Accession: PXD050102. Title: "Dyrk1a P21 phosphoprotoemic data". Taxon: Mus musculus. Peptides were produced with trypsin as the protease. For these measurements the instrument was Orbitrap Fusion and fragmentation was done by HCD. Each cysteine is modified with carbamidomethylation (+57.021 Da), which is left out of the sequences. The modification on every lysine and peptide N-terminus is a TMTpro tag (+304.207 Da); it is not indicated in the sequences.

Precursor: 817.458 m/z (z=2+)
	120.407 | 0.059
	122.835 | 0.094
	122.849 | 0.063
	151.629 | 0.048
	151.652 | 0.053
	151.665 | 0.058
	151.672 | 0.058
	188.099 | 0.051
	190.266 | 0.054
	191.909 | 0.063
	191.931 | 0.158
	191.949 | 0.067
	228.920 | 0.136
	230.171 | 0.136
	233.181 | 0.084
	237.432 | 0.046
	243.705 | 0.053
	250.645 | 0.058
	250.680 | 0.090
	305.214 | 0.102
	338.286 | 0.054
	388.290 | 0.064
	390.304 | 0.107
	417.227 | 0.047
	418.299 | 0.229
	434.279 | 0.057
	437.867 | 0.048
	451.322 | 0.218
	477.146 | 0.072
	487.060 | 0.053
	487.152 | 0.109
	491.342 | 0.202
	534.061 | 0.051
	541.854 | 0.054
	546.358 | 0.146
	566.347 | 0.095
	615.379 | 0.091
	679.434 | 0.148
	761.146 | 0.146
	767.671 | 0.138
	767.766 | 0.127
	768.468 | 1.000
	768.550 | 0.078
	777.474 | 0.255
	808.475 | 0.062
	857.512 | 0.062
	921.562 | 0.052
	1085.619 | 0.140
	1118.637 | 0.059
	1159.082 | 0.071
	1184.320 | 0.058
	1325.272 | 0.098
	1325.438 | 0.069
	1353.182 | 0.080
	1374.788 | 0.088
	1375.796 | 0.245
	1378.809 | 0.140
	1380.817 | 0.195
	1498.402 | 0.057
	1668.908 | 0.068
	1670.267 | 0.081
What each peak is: {"451.322": "y1+", "566.347": "y2+", "679.434": "y3+", "808.475": "y4+", "921.562": "y5+", "418.299": "b1+", "546.358": "b2+", "1118.637": "y7-H3PO4+", "615.379": "b3-H3PO4+", "857.512": "b5-H3PO4+", "1085.619": "b7-H3PO4+", "390.304": "a1+", "768.468": "p-H3PO4++", "305.214": "whole tag"}
Suggested sequence: IQS[Phospho]LELDK
Conf.: 99%
Modifications: phosphorylation on S3; Elemental formula: C57[13C]14H123N12[15N]4O24P; Bonds covered: 7 of 7; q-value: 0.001